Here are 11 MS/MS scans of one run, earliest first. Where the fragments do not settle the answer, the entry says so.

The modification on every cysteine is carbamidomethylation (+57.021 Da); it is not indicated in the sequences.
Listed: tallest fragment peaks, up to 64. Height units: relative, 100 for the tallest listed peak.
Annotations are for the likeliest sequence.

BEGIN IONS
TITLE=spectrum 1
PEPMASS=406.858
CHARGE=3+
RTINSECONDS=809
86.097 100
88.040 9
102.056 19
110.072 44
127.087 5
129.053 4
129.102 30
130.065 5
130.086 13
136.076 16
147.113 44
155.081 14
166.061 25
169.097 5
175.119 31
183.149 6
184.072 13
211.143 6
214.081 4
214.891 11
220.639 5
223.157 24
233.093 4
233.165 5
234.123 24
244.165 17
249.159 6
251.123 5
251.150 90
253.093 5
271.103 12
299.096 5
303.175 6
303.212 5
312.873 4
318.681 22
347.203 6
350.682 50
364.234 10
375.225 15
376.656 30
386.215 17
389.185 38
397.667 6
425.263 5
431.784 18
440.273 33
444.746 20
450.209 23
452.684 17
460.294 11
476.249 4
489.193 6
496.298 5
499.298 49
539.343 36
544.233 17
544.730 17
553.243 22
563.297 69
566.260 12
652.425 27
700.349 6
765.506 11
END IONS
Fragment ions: y(1) (147.113); y(2) (244.165); y(9)^2 (553.243); b(4)^2 (251.123); b(7)^2 (452.684); y(1)-18 (129.102); y(1)-17 (130.086); y(9)-18^2 (544.233); y(9)-17^2 (544.730); a(2) (249.159); a(3) (386.215); Imm-L/I (86.097); Imm-H (110.072); Imm-Y (136.076)
Top candidate: IYHSHIDAPK and a calcium ion in place of two protons (+37.947 Da), position not fixed by the fragments 90%
Protein: Ceruloplasmin (CP, P00450)
Neutral mass: 1217.552 Da

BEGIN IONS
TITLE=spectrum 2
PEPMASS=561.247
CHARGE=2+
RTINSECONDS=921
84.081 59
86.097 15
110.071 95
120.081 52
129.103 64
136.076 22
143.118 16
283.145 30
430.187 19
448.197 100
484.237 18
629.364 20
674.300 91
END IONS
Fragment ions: no ion series assigned
Top candidate: no peptide assigned
Neutral mass: 1120.479 Da

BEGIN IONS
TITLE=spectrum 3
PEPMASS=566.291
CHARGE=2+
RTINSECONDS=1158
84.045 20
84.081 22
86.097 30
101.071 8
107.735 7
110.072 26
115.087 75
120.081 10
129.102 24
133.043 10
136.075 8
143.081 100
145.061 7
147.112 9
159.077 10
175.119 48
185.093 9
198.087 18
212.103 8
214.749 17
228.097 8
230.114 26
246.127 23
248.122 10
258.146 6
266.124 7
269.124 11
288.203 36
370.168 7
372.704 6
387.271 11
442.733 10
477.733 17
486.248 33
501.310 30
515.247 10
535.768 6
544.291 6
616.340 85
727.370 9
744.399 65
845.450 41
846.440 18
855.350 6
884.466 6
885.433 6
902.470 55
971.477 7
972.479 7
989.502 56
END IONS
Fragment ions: y(1) (175.119); y(2) (288.203); y(3) (387.271); y(4) (501.310); y(5) (616.340); y(6) (744.399); y(6)^2 (372.704); y(7) (845.450); y(8) (902.470); y(9) (989.502); b(2) (143.081); b(3) (230.114); y(6)-17 (727.370); y(8)-18 (884.466); y(8)-17 (885.433); y(8)-18^2 (442.733); y(9)-17 (972.479); y(9)-18^2 (486.248); b(3)-18 (212.103); b(4)-18 (269.124); b(5)-18 (370.168); a(2) (115.087); int(SG) (145.061); int(AS) (159.077); Imm-Q-17 (84.045); Imm-L/I (86.097); Imm-Q (101.071)
Top candidate: AASGTQN(deam)NVLR 90%; or AASGTQNN(deam)VLR 5%
These differ only in where the modification sits.
Calculated mass: 1130.5680 Da
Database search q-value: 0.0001
Protein: Complement component C7 (C7, P10643)
Neutral mass: 1130.567 Da
Order taken from the database: none

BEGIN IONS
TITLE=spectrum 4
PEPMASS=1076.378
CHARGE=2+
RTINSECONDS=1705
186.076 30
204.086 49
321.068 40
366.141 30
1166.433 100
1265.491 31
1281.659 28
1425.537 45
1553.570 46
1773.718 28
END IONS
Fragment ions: y(9) (1166.433); y(10) (1265.491); y(11) (1425.537); y(13) (1553.570); b(2) (321.068)
Top candidate: CCYDGACVNNDETCEQ(deam)R 40%; or CCYDGACVNN(deam)DETCEQR 25%; or CCYDGACVN(deam)NDETCEQR 20%
These differ only in where the modification sits.
Protein: Complement C5 (C5, P01031)
Neutral mass: 2150.741 Da

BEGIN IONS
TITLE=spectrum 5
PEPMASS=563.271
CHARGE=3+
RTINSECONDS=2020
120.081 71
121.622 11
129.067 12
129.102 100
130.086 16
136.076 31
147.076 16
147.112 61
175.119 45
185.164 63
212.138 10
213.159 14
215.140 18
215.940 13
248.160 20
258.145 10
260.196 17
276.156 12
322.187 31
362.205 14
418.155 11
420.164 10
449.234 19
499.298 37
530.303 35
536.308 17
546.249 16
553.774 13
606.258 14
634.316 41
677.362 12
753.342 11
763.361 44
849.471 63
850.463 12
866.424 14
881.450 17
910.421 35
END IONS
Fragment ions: y(1) (147.112); y(2) (248.160); y(3) (362.205); y(6) (634.316); y(7) (763.361); y(8) (910.421); y(1)-18 (129.102); y(1)-17 (130.086); a(2) (147.076); Imm-F (120.081)
Top candidate: SSM(ox)VDKIFEGNTNTK as its M+1 isotope 90%
Calculated mass: 1685.7931 Da
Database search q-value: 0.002
Protein: Coagulation factor V (F5, P12259)
Neutral mass: 1686.791 Da (M+1 peak)
Order taken from the database: S1-I7, G10-T12

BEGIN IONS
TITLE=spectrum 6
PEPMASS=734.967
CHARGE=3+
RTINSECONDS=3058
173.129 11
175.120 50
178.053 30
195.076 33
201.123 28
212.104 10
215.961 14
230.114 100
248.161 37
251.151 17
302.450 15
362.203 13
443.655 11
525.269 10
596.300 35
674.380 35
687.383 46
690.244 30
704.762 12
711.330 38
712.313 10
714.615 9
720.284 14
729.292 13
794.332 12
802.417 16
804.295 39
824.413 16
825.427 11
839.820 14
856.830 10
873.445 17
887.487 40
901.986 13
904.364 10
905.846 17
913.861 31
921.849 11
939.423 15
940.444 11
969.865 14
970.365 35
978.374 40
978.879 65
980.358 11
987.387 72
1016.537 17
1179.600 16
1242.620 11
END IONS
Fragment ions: y(2) (248.161); y(3) (362.203); y(4) (525.269); y(5) (596.300); y(6) (711.330); y(7) (824.413); y(14)^2 (856.830); y(15)^2 (913.861); y(16)^2 (987.387); b(2) (230.114); y(16)-18^2 (978.374); y(16)-17^2 (978.879); b(2)-18 (212.104); parent-17^3 (729.292)
Top candidate: TQFNNNEYSQDLDAYNTK with a calcium ion in place of two protons (+37.947 Da) (unlocalised) 90%
Protein: Apolipoprotein B-100 (APOB, P04114)
Neutral mass: 2201.879 Da

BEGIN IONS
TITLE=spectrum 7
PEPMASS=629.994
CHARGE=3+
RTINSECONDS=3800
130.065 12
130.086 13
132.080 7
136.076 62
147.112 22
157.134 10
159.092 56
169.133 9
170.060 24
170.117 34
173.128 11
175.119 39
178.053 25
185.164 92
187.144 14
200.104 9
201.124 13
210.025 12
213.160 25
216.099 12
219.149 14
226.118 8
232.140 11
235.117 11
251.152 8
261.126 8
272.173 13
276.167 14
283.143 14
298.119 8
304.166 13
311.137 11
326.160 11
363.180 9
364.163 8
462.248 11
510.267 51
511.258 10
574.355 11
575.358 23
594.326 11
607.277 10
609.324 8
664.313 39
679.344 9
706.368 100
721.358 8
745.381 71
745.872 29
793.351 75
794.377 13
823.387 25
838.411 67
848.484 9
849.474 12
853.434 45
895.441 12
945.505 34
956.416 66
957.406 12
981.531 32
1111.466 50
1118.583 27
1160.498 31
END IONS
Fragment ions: y(1) (175.119); y(2) (232.140); y(3) (363.180); y(5) (609.324); y(6) (706.368); y(7) (853.434); y(8) (981.531); y(9) (1118.583); y(12)^2 (745.381); y(13)^2 (838.411); b(2) (213.160); y(11)-17^2 (679.344); a(2) (185.164); Imm-W (159.092)
Top candidate: VLWDQQHKFPVFMGR 98%
Calculated mass: 1886.9614 Da
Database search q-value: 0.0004
Protein: Plasma protease C1 inhibitor (SERPING1, P05155)
Neutral mass: 1886.960 Da
Termini: one end was not made by the enzyme
Order taken from the database: V1-L2, D4-Q6, V11-F12

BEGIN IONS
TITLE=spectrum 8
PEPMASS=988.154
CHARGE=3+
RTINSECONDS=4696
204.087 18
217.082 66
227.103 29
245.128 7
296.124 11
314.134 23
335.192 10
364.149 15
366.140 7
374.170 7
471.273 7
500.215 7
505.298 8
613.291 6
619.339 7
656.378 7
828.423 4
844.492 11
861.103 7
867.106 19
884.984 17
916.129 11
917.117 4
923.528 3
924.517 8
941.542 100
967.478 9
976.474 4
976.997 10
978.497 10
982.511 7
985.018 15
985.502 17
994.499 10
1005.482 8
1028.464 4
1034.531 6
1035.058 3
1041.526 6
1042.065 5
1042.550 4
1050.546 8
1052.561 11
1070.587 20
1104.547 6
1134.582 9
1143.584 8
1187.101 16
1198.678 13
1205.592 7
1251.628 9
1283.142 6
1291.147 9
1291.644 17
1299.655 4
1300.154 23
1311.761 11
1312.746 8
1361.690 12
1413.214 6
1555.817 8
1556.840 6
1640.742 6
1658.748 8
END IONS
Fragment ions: y(3) (335.192); y(5) (505.298); y(6) (619.339); y(8) (844.492); y(9) (941.542); y(9)^2 (471.273); y(10) (1070.587); y(11) (1198.678); y(12) (1311.761); y(12)^2 (656.378); y(14) (1555.817); y(18)^2 (1050.546); y(19)^2 (1143.584); y(20)^2 (1187.101); y(21)^2 (1251.628); y(22)^2 (1300.154); y(22)^3 (867.106); y(23)^3 (916.129); b(2) (217.082); b(3) (364.149); y(9)-18 (923.528); y(9)-17 (924.517); y(17)-17^2 (985.502); y(19)-18^2 (1134.582); y(22)-18^2 (1291.147); y(22)-17^2 (1291.644); int(PE) (227.103); int(FP) (245.128); int(PES-18) (296.124); int(PES) (314.134); int(EFP) (374.170); int(PESW) (500.215)
Top candidate: SEFPESWLW(diox)NVEDLKEPPKNGISTK 80%; or SEFPESW(diox)LWNVEDLKEPPKNGISTK 10%
These differ only in where the modification sits.
Protein: Complement C3 (C3, P01024)
Neutral mass: 2961.440 Da

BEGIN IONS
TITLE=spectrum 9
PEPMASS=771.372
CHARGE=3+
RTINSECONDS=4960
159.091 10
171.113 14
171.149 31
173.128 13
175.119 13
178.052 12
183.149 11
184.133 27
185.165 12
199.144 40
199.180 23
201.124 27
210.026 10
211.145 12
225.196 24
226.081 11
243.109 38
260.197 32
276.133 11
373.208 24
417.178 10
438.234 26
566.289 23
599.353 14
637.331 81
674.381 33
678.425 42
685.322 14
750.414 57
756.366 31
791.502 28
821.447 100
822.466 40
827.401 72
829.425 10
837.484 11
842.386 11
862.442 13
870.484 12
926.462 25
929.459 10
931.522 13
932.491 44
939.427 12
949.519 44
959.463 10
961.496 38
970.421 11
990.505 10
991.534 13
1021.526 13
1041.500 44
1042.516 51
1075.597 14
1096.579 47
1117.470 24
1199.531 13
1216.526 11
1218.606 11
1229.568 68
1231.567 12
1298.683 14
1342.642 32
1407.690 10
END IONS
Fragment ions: y(3) (438.234); y(4) (566.289); y(5) (637.331); y(6) (750.414); y(7) (821.447); y(8) (949.519); y(9) (1096.579); b(10) (970.421); b(11) (1117.470); b(12) (1216.526); y(8)-17 (932.491)
Top candidate: GGYGSTQATFM(ox)VFQALAQYQK 90%
Calculated mass: 2311.0943 Da
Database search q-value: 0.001
Neutral mass: 2311.094 Da
Termini: one end was not made by the enzyme
Order taken from the database: G1-F10, Y19-K21

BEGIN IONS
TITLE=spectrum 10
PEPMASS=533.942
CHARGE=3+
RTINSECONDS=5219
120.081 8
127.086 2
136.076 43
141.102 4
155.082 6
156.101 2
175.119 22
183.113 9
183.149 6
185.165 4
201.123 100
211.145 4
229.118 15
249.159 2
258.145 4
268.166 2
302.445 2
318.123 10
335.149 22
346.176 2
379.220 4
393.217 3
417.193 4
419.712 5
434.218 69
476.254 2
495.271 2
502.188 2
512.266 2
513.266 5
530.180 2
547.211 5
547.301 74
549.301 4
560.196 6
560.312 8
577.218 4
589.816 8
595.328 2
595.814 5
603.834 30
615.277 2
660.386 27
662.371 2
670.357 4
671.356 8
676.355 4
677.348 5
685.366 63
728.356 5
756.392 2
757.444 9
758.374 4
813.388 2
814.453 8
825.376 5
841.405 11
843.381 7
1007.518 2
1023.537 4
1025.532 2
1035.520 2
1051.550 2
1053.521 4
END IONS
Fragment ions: y(1) (175.119); y(2) (335.149); y(3) (434.218); y(4) (547.301); y(5) (660.386); y(6) (757.444); y(6)^2 (379.220); y(7) (814.453); b(5) (560.196); b(8) (843.381); b(10) (1053.521); y(2)-17 (318.123); y(3)-17 (417.193); b(8)-18 (825.376); int(GP-28) (127.086); int(GP) (155.082); int(PL-28) (183.149); int(PL) (211.145); int(SGL) (258.145); int(IGP) (268.166); Imm-Y (136.076)
Top candidate: DLYSGLIGPLIVCR, carrying an aluminium ion in place of three protons (+23.958 Da) at an undetermined site 90%
Protein: Ceruloplasmin (CP, P00450)
Neutral mass: 1598.804 Da

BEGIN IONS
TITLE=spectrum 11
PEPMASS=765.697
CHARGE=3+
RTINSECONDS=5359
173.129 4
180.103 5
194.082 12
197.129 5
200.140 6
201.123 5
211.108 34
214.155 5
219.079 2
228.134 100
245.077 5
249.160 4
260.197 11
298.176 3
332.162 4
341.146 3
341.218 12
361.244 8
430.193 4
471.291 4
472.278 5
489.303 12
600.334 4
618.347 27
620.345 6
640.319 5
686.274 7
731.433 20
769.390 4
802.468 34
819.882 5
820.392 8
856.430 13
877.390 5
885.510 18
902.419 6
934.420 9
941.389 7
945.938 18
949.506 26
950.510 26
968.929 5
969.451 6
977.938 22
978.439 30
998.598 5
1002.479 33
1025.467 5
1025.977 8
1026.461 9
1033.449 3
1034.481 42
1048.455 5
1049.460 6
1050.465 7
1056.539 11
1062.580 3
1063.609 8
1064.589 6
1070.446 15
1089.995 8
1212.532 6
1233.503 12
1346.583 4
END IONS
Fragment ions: y(2) (260.197); y(3) (361.244); y(4) (489.303); y(5) (618.347); y(6) (731.433); y(7) (802.468); y(8) (949.506); y(9) (1062.580); y(13)^2 (819.882); y(14)^2 (877.390); y(15)^2 (934.420); y(16)^2 (977.938); y(17)^2 (1034.481); b(2) (228.134); b(3) (341.218); b(8) (941.389); b(9) (1070.446); b(10) (1233.503); b(11) (1346.583); y(4)-18 (471.291); y(4)-17 (472.278); y(5)-18 (600.334); y(15)-64^2 (902.419); y(16)-64^2 (945.938); y(16)-18^2 (968.929); y(17)-64^2 (1002.479); y(17)-18^2 (1025.467); y(17)-17^2 (1025.977); y(18)-17^2 (1089.995); b(2)-17 (211.108); a(2) (200.140); int(LS-28) (173.129); int(LS) (201.123); int(M(ox)A) (219.079); int(IM(ox)A) (332.162); int(LSND) (430.193); y(8) M+1 (950.510); y(16)^2 M+1 (978.439)
Top candidate: VQLSNDFDEYIM(ox)AIEQTIK and a sodium ion in place of a proton (+21.982 Da), position not fixed by the fragments 90%
Protein: Complement C3 (C3, P01024)
Neutral mass: 2294.069 Da

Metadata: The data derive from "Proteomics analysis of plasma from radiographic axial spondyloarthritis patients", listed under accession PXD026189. Derived from Homo sapiens. Experimental condition: material: depleted plasma; treatment: adalimumab; clinical group: axial spondyloarthritis, responder. The digesting enzyme was trypsin. For these measurements the instrument was Q Exactive HF.